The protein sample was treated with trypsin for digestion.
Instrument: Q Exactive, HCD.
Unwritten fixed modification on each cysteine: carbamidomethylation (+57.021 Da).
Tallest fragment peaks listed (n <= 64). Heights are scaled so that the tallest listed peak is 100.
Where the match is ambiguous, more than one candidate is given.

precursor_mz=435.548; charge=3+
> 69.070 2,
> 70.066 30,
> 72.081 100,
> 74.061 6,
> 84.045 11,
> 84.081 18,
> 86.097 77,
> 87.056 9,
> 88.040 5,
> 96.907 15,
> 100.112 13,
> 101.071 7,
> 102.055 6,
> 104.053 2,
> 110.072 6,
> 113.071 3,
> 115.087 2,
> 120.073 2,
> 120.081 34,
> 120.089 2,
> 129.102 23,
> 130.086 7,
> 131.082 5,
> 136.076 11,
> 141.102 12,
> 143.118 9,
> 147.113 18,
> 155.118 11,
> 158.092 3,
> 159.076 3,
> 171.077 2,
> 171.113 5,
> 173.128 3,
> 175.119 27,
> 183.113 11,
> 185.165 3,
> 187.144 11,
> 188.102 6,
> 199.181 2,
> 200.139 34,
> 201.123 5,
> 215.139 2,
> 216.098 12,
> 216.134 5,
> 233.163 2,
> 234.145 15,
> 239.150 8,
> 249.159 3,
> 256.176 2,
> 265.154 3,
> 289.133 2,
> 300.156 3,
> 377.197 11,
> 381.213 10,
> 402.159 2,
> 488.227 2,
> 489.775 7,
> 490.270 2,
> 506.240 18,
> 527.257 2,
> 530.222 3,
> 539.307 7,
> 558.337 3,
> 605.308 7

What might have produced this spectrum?
1) NTADQVAVEAMR (99%)

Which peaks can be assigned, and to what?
{"y1": 175.119, "y3": 377.197, "y4": 506.240, "y5": 605.308, "b2": 216.098, "b4": 402.159, "b5": 530.222, "y1-NH3": 158.092, "y2-NH3": 289.133, "y4-H2O": 488.227, "a1": 87.056, "a2": 188.102, "int. AVE": 300.156, "imm. V": 72.081, "imm. T": 74.061, "imm. E-H2O": 84.045, "imm. D": 88.040, "imm. Q": 101.071, "imm. E": 102.055, "imm. M": 104.053}

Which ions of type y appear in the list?
y1, y3, y4 and y5.

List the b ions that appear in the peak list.
b2, b4 and b5.